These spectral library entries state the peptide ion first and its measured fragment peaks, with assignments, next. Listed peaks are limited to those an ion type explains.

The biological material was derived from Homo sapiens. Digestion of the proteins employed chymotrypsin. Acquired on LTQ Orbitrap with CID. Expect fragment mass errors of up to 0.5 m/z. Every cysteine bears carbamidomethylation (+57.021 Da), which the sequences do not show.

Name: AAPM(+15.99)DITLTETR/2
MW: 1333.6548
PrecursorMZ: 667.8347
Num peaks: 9
276.14 1 y(2)
405.28 1 y(3)
506.33 3 y(4)
588.02 4 y(10)-H2O²⁺
596.92 100 y(10)²⁺
615.25 2 b(6)
720.40 4 y(6)
829.43 1 b(8)
948.49 2 y(8)
Posterior probability: 0.98

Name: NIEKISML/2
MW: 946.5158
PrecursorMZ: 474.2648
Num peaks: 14
200.19 26 a(2)
228.03 19 b(2)
357.22 5 b(3)
417.46 5 y(7)²⁺
591.52 9 y(5)
598.41 3 b(5)
685.32 5 b(6)
702.38 6 y(6)-H2O
720.39 100 y(6)
721.49 21 y(6) 13C
798.37 5 b(7)-H2O
799.41 5 b(7)-NH3
816.39 12 b(7)
817.46 3 b(7) 13C
Posterior probability: 0.99

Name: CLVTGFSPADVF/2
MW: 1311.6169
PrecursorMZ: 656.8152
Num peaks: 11
373.30 5 b(3)
548.35 15 y(5)
617.31 5 y(6)-H2O
660.23 5 b(6)-H2O
678.27 100 b(6)
765.32 13 b(7)
839.36 2 y(8)
933.51 6 b(9)
940.43 7 y(9)
1048.46 14 b(10)
1147.49 18 b(11)
Posterior probability: 0.99

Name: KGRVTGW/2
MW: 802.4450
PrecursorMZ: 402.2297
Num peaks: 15
159.05 17 Imm-W
205.07 21 y(1)
244.01 9 y(2)-H2O
262.12 20 y(2)
325.19 9 b(3)-NH3
424.35 6 b(4)-NH3
524.33 6 b(5)-H2O
525.37 25 b(5)-NH3
582.28 36 b(6)-NH3
583.32 10 b(6)-NH3 13C
599.33 9 b(6)
600.36 18 y(5)-H2O
657.30 8 y(6)-H2O
675.37 100 y(6)
676.36 28 y(6) 13C
Posterior probability: 0.99